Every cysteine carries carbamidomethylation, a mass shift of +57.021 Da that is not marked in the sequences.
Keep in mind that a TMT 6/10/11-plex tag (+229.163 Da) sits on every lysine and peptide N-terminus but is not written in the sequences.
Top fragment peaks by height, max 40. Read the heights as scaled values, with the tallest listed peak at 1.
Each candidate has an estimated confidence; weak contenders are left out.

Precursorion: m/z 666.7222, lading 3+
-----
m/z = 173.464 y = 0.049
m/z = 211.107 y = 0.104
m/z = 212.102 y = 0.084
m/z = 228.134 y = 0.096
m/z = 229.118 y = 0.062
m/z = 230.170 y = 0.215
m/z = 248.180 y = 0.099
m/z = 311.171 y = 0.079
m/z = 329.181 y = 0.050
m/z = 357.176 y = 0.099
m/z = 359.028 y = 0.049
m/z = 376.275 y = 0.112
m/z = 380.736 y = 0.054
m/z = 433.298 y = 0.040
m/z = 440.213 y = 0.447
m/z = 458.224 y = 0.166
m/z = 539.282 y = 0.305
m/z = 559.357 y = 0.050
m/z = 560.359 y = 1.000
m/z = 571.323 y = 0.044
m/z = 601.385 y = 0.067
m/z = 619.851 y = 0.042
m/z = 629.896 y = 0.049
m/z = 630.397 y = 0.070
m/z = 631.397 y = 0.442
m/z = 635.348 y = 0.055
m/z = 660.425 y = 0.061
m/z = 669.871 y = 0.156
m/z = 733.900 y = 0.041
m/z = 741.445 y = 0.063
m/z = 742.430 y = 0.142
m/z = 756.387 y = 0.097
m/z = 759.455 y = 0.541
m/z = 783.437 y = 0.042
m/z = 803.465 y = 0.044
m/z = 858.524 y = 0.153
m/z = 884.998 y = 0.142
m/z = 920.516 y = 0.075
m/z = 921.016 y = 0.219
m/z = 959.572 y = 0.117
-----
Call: unidentified

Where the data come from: Material from Thermochaetoides thermophila was analysed. The sample: strain: CGMCC 3.17990; material: mycelium; medium: CCM medium; time: 3 days growth; temperature: 30, 50 and 55 °C mixed in one TMT set; fraction: 17. The protease here was trypsin. The measurements used Q Exactive Plus as the mass spectrometer and HCD for fragmentation.